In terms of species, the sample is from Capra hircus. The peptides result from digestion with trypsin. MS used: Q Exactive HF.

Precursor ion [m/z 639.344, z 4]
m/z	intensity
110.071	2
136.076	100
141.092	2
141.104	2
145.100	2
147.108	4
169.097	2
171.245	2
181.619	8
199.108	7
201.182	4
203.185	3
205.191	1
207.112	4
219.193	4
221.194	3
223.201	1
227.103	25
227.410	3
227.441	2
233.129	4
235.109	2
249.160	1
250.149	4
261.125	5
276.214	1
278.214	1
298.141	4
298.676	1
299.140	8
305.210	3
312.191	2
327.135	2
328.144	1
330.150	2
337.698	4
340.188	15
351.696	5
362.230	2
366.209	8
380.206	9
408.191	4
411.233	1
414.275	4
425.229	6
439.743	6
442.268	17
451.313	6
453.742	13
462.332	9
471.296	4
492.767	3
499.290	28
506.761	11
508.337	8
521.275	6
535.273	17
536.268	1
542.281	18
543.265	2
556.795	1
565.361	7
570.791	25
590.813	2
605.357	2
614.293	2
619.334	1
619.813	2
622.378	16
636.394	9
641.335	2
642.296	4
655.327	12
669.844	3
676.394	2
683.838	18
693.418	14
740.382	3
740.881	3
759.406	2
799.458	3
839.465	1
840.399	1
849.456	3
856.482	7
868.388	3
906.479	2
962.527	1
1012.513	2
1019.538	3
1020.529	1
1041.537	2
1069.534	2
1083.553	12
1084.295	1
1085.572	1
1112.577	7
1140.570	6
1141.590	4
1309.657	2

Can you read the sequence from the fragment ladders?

Precursor m/z = 639.344, charge = 4+, neutral mass = 2553.347 Da.

y ions in order from the C-terminus, measured from water plus a proton (19.018):
y1 451.313: +432.295 = K(+304.21)
y2 565.361: +114.048 = N
y3 636.394: +71.033 = A
y4 799.458: +163.064 = Y
y5 962.527: +163.069 = Y
Difference between MH+ and the last y ion: 1591.83 = a stretch that the mass alone does not identify

In the b series, reading runs from the N-terminus and begins at a proton (1.007):
b1 499.290: +498.283 = H(+57.02) with the terminal +304.21
b3 759.406: +260.116 = a gap consistent with L/I + M(+15.99), or P + Y
b4 906.479: +147.073 = F
b5 1069.534: +163.055 = Y
b6 1140.570: +71.036 = A

Joining the ladders at b 1140.570 and y 962.527: 452.26 = a stretch that the mass alone does not identify

What the steps support is (itraq8)-H(cam)[260.116 Da]FYA[452.26 Da]YYANK(itraq8); they leave the rest open.

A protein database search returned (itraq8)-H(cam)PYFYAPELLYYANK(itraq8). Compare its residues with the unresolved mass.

Gap 260.116 -> PY (260.116)
Gap 452.26 -> PELL (452.263)
Total: 2553.352 Da calculated, 2553.347 Da from the precursor.

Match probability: 0.85
Marked peaks:
mz,ion
110.071,H immonium
136.076,Y immonium
169.097,internal AP
199.108,internal PE-CO
207.112,internal YA-CO
227.103,internal PE
233.129,internal PY-CO
235.109,internal YA
250.149,b1++
261.125,internal PY
298.141,internal APE
298.676,b2++
299.140,internal YY-CO
305.210,intact tag
327.135,internal YY
340.188,internal PEL
380.206,b3++
408.191,internal PYF
451.313,y1
453.742,b4++
471.296,a1
499.290,b1
535.273,b5++
565.361,y2
570.791,b6++
636.394,y3
683.838,b8++
740.382,b9++
740.881,b9++ isotope
759.406,b3
799.458,y4
906.479,b4
962.527,y5
1019.538,y14-H2O++
1041.537,a5
1069.534,b5
1112.577,a6
1140.570,b6